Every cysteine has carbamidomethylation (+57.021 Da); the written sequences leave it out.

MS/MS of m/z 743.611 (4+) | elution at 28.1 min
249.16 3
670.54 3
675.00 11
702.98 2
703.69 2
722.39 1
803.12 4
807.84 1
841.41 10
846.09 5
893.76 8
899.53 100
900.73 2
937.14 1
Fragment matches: no assignments
First choice: not identified

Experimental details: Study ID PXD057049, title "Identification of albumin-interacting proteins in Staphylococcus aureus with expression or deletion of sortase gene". The biological source of the sample is Staphylococcus aureus. The sample: genotype: wild type; treatment: albumin bait; extract: albumin pull-down. Proteins were proteolysed with trypsin. Fragmentation was carried out by CID, with LTQ Orbitrap Elite as the instrument. The fragment scans are low resolution (about ±0.5 m/z).